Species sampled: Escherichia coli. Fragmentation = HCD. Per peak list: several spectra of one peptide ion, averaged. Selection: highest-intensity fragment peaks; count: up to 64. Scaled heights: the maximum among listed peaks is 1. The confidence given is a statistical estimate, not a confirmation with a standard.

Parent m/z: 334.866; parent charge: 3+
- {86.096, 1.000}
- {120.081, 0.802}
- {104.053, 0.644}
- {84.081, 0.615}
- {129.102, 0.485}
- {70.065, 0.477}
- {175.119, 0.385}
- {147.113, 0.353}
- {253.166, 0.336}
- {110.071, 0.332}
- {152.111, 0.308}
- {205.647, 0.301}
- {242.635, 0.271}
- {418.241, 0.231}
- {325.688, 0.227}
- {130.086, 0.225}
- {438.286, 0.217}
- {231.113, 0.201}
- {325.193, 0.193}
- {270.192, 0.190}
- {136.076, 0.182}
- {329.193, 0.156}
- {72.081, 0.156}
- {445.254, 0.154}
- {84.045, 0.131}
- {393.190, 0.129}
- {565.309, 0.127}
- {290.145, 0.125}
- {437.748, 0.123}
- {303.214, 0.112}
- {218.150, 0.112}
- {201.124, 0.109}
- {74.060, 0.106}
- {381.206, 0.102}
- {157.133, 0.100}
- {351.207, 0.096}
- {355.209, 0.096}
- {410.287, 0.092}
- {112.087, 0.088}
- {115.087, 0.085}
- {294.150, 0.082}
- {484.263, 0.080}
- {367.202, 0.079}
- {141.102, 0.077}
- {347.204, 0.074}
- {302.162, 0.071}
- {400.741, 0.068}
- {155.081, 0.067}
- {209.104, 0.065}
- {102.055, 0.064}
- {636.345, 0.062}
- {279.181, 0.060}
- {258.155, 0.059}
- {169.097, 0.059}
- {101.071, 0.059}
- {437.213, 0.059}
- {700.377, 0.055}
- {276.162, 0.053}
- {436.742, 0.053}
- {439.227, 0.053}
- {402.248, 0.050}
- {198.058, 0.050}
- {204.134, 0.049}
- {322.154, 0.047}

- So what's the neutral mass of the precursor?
  Subtract 1.00728 from the m/z and multiply the result by 3: 1001.576 Da.

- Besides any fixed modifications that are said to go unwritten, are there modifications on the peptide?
  No, there is none to report.

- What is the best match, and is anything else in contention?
  LRPAFDRK
ID confidence: near certain, 99%

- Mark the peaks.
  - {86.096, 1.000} Imm-L/I
- {120.081, 0.802} Imm-F
- {104.053, 0.644} ?
- {84.081, 0.615} Imm-K-NH3
- {129.102, 0.485} y1-H2O
- {70.065, 0.477} Imm-P
- {175.119, 0.385} b3-H2O++
- {147.113, 0.353} y1
- {253.166, 0.336} b2-NH3
- {110.071, 0.332} ?
- {152.111, 0.308} y2++
- {205.647, 0.301} ?
- {242.635, 0.271} ?
- {418.241, 0.231} y3
- {325.688, 0.227} ?
- {130.086, 0.225} y1-NH3
- {438.286, 0.217} b4
- {231.113, 0.201} ?
- {325.193, 0.193} internal RPA
- {270.192, 0.190} b2
- {136.076, 0.182} ?
- {329.193, 0.156} p-NH3+++
- {72.081, 0.156} ?
- {445.254, 0.154} y7++
- {84.045, 0.131} ?
- {393.190, 0.129} ?
- {565.309, 0.127} y4
- {290.145, 0.125} ?
- {437.748, 0.123} ?
- {303.214, 0.112} y2
- {218.150, 0.112} ?
- {201.124, 0.109} ?
- {74.060, 0.106} y1++
- {381.206, 0.102} ?
- {157.133, 0.100} ?
- {351.207, 0.096} ?
- {355.209, 0.096} ?
- {410.287, 0.092} a4
- {112.087, 0.088} Imm-R-NH3
- {115.087, 0.085} ?
- {294.150, 0.082} ?
- {484.263, 0.080} ?
- {367.202, 0.079} y6++
- {141.102, 0.077} internal PA-CO
- {347.204, 0.074} ?
- {302.162, 0.071} ?
- {400.741, 0.068} ?
- {155.081, 0.067} ?
- {209.104, 0.065} ?
- {102.055, 0.064} ?
- {636.345, 0.062} y5
- {279.181, 0.060} ?
- {258.155, 0.059} ?
- {169.097, 0.059} internal PA
- {101.071, 0.059} ?
- {437.213, 0.059} ?
- {700.377, 0.055} b6
- {276.162, 0.053} ?
- {436.742, 0.053} y7-NH3++
- {439.227, 0.053} ?
- {402.248, 0.050} ?
- {198.058, 0.050} ?
- {204.134, 0.049} ?
- {322.154, 0.047} ?

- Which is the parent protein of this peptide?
  3-ketoacyl-CoA thiolase FadI (fadI, P76503), residues 256 to 263.

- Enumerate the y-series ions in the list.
  y1, y2, y3, y4, y5, y6 and y7.